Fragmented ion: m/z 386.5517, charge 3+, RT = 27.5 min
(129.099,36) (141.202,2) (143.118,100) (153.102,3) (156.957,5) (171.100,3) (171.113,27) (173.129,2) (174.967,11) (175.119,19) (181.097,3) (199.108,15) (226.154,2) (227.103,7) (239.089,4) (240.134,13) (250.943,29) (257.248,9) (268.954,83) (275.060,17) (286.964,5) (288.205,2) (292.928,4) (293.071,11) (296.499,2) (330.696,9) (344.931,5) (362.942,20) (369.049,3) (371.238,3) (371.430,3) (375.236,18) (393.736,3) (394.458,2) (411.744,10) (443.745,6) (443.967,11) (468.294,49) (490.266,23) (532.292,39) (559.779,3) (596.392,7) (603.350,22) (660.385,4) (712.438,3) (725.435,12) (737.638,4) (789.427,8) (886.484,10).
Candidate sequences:
  GLTPEKPM(ox)IR	high
Modifications: oxidation on M8 | Elemental formula: C50H88N14O15S | Calculated monoisotopic mass: 1156.6274 Da | Precursor error: +5.0 ppm | Matched intensity: 45% | Bond coverage: 7 of 9 | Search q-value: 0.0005 | Measured neutral mass: 1156.633 Da | Residues whose order the peaks leave open: G1-L2, P7-M8
Ion assignments: a2 at 143.118 | b2-H2O at 153.102 | b2 at 171.113 | y1 at 175.119 | y2 at 288.205 | y5^2 at 330.696 | y3-CH4SO at 371.238 | y7-CH4SO^2 at 411.744 | y7^2 at 443.745 | y4-CH4SO at 468.294 | y4 at 532.292 | y5-CH4SO at 596.392 | y5 at 660.385 | y6-CH4SO at 725.435 | y6 at 789.427 | y7 at 886.484

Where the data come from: Proteins were proteolysed with trypsin. The peptides were measured on Q Exactive.